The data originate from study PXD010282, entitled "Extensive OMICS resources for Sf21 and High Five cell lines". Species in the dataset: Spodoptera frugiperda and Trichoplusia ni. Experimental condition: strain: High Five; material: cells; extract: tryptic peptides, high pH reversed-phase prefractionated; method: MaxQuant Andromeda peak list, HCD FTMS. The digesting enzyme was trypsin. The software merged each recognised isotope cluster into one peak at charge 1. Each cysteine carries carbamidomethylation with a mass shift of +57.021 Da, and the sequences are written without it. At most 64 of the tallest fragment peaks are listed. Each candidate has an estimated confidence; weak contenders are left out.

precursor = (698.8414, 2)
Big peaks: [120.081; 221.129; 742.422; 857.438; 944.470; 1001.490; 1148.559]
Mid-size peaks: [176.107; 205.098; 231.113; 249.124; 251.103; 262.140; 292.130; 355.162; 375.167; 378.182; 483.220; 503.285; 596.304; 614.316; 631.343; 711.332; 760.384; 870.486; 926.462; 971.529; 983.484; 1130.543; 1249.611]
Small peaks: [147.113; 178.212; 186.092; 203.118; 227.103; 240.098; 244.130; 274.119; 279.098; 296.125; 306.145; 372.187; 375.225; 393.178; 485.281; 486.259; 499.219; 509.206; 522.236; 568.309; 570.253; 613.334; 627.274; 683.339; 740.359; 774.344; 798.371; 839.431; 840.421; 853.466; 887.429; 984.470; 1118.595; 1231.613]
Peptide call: FTFGSPEQQIDK (high, 99%)
Molecular formula: C63H93N15O21
Share of listed intensity explained: 80%
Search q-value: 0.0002
Protein match: Nuclear pore complex protein Nup153 (LOC113506133, A0A7E5WVF1)
Measured neutral mass: 1395.668 Da
Stretches of unproven order: none
Matched peaks: 120.081 (imm. F); 147.113 (y1); 205.098 (internal-FG); 221.129 (a2); 227.103 (internal-PE); 231.113 (b2-H2O); 244.130 (y2-H2O); 249.124 (b2); 262.140 (y2); 274.119 (internal-FGS-H2O); 292.130 (internal-FGS); 306.145 (internal-TFG); 355.162 (internal-PEQ); 372.187 (y6-NH3 2+); 375.225 (y3); 378.182 (b3-H2O); 393.178 (internal-TFGS); 483.220 (internal-PEQQ); 486.259 (y4-NH3); 503.285 (y4); 522.236 (b5-H2O); 596.304 (internal-PEQQI); 613.334 (y5-H2O); 614.316 (y5-NH3); 631.343 (y5); 711.332 (internal-PEQQID); 760.384 (y6); 839.431 (y7-H2O); 857.438 (y7); 926.462 (y8-H2O); 944.470 (y8); 983.484 (y9-H2O); 984.470 (y9-NH3); 1001.490 (y9); 1130.543 (y10-H2O); 1148.559 (y10); 1249.611 (y11)